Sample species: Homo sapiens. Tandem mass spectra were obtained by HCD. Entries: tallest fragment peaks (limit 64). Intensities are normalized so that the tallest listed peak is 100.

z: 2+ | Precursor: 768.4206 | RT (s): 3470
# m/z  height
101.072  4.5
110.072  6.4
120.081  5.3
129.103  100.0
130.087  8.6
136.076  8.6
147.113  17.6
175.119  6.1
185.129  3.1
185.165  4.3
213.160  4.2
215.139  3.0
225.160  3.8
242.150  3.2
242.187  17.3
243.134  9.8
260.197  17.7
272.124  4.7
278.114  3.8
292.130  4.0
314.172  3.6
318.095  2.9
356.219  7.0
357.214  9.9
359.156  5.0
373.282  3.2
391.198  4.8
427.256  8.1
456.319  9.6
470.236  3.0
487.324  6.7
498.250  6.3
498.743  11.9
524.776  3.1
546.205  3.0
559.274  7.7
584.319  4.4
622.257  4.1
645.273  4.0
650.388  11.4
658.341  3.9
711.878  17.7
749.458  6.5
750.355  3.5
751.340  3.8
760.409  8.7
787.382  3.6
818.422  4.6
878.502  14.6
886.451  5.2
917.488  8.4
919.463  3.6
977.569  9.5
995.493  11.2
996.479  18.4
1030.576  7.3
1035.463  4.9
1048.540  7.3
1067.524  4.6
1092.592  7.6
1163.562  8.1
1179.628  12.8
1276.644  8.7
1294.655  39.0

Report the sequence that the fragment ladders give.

At charge 2+, a precursor m/z of 768.4206 gives a neutral mass of 1534.827 Da.

y series from the C-terminal end, starting value H2O + H+ (19.018):
y1 147.113: +128.095 = K
y2 260.197: +113.084 = L/I
y3 373.282: +113.085 = L/I
y4 487.324: +114.042 = N
y5 650.388: +163.064 = Y
y6 749.458: +99.070 = V
y7 878.502: +129.044 = E
y8 977.569: +99.067 = V
y9 1092.592: +115.023 = D
y10 1179.628: +87.036 = S
y11 1294.655: +115.027 = D
From: last y ion; to: whole peptide (MH+); difference: 241.18 = a gap that may be K + L/I (this step gives no order)

b series read N-terminus first; origin at a proton (1.007):
b2 242.187: +241.180 = a gap that may be K + L/I (this step gives no order)
b3 357.214: +115.027 = D
b5 559.274: +202.060 = a gap that may be A + M, or D + S (this step gives no order)
b6 658.341: +99.067 = V
b7 787.382: +129.041 = E
b8 886.451: +99.069 = V
b10 1163.562: +277.111 = a gap that may be N + Y (this step gives no order)
b11 1276.644: +113.082 = L/I
Going from the last b ion to the whole peptide (MH+ minus water): 241.18 = a gap that may be K + L/I (this step gives no order)

Partial sequence: [241.180]DSDVEVYNLLK. L = Leu or Ile.

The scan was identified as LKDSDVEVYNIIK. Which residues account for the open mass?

Gap 241.180 -> LK (241.179)
The whole peptide comes to 1534.824 Da, against 1534.827 measured.

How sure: confident, 99%
Explained peaks: 129.103 -> y1-H2O, 1294.655 -> y11, 260.197 -> y2, 711.878 -> y12^2, 147.113 -> y1, 242.187 -> b2, 878.502 -> y7, 1179.628 -> y10, 650.388 -> y5, 357.214 -> b3, 977.569 -> y8, 1276.644 -> b11, 136.076 -> imm Y, 130.087 -> y1-NH3, 1163.562 -> b10, 559.274 -> b5, 1092.592 -> y9, 487.324 -> y4, 749.458 -> y6, 886.451 -> b8, 391.198 -> int YNI, 658.341 -> b6, 225.160 -> b2-NH3, 278.114 -> int YN, 787.382 -> b7, 373.282 -> y3, 318.095 -> int DSD